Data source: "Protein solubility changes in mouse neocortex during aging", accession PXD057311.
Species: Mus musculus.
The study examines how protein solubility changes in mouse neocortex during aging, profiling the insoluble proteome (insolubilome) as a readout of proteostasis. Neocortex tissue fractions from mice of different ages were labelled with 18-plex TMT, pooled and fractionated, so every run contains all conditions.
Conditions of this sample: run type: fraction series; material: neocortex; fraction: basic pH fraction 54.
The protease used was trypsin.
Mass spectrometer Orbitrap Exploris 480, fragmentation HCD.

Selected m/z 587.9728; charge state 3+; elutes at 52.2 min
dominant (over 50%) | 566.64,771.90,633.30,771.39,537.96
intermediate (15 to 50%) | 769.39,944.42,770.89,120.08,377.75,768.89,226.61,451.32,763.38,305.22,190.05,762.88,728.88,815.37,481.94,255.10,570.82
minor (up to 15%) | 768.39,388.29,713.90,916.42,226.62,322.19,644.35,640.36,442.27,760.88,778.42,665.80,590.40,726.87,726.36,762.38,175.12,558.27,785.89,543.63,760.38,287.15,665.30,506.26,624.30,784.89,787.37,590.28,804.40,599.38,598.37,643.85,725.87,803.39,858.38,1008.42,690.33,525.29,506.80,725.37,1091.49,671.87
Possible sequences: {"[Acetyl]-M[Oxidation]EFRQEEFRK[TMTpro]": 0.99}
Modifications: acetylation on the N-terminus, oxidation on M1 and a TMTpro tag on K10
Elemental formula: C71[13C]7H121N19[15N]2O23S
Share of listed intensity explained: 35%
From protein: Vesicular glutamate transporter 1 (Slc17a7, Q3TXX4)
Residues: 1-10
Organism: Mus musculus
Neutral mass: 1760.897 Da
Residues the ladder does not order: F3-R4, F8-R9
Assigned peaks: 120.08 -> imm F, 190.05 -> b1, 255.10 -> b2-CH4SO, 305.22 -> whole tag, 377.75 -> y3^2, 442.27 -> y4^2, 451.32 -> y1, 481.94 -> y8^3, 506.80 -> y5^2, 558.27 -> b4-CH4SO, 566.64 -> precursor-CH4SO^3, 570.82 -> y6^2, 590.40 -> y2-NH3, 640.36 -> y7-NH3^2, 713.90 -> y8-NH3^2, 778.42 -> y9-NH3^2, 815.37 -> b6-CH4SO, 944.42 -> b7-CH4SO, 1008.42 -> b7, 1091.49 -> b8-CH4SO